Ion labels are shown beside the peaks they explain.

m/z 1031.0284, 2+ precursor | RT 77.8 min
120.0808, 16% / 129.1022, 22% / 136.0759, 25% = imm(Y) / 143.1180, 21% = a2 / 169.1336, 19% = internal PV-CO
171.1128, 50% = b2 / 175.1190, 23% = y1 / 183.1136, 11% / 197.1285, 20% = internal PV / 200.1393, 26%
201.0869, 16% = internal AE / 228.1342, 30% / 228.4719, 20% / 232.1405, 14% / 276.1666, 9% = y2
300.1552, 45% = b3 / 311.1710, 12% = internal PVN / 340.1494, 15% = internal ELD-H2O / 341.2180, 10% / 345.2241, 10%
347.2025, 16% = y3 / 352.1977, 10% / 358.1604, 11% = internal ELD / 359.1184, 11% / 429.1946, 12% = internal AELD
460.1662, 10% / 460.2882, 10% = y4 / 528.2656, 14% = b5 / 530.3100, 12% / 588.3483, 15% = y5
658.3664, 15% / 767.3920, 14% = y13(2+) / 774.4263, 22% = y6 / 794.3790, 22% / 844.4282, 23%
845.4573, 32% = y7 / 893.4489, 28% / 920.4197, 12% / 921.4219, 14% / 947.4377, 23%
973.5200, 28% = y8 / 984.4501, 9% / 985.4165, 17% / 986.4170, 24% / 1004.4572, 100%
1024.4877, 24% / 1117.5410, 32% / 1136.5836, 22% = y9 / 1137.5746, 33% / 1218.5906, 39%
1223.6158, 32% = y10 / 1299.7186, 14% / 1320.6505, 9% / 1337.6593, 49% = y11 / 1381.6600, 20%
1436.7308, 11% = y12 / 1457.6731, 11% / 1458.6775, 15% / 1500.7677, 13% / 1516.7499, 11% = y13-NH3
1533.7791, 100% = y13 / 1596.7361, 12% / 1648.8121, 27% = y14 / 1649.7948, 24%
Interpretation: VAELDPVNSYQAWQLATR
Estimated confidence: 0.99
Next best: none found
Chemical formula: C92H141N25O29 | Mass error: +4.6 ppm | Bond coverage: 16 of 17 | Source protein: Zinc finger protein 516 (ZNF516, Q92618) | Location: 407-424 | Neutral mass: 2060.042 Da | Residues the ladder does not order: V1-A2
Likely co-fragmented peptide: VASGNDHLVMLTADGDLYTLGCGEQGQLGR (3+), giving y2 232.1405, y3 345.2241, y6 658.3664, b8 794.3790, y8 844.4282, b9 893.4489, y9 947.4377, y10 1004.4572, b10 1024.4877, y11 1117.5410, b11 1137.5746, y12 1218.5906, y13 1381.6600, b16 1596.7361

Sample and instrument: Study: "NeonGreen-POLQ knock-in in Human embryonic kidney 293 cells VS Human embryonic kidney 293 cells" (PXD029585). The sample material stems from Homo sapiens. Enzyme: trypsin. Recorded with HCD fragmentation (instrument: Orbitrap Exploris 480).